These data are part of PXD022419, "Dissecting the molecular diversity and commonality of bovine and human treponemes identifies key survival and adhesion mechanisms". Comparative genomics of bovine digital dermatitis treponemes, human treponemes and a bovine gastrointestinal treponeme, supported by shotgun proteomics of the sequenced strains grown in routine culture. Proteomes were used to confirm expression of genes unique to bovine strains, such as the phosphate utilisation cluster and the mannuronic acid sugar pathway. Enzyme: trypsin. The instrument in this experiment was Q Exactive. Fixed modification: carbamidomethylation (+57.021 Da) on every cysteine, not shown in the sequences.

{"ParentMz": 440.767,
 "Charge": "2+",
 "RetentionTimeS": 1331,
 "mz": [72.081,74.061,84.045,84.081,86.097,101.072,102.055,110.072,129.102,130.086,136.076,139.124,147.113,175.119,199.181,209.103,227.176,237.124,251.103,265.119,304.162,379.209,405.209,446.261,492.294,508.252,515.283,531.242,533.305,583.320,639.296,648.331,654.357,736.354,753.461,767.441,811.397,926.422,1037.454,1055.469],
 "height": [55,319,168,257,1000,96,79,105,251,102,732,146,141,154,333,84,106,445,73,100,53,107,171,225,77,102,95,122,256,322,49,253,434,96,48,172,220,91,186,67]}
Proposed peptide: LLAHGIEK - 0.99
Calculated mass: 879.5178 Da; Bond coverage: 6 of 7; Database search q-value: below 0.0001; From protein: 2-aminoethylphosphonate--pyruvate transaminase (FUT82_08635, A0A0B7GPP9); Observed mass: 879.519 Da; Order not shown by the fragments: I6-E7
Annotation:
* 86.097 = Imm-L/I
* 654.357 = y6
* 199.181 = a2
* 583.320 = y5
* 84.081 = Imm-K-NH3
* 129.102 = y1-H2O
* 446.261 = y4
* 767.441 = y7
* 84.045 = Imm-E-H2O
* 147.113 = y1
* 379.209 = internal LAHG
* 227.176 = b2
* 110.072 = Imm-H
* 130.086 = y1-NH3
* 102.055 = Imm-E
* 492.294 = b5
Probable co-eluting peptide: TYEDYDKTER (3+, m/z 440.53): y1 175.119, b2 265.119, y2 304.162, y3 405.209, y4 533.305, y5 648.331, y6 811.397, y7 926.422, y8 1055.469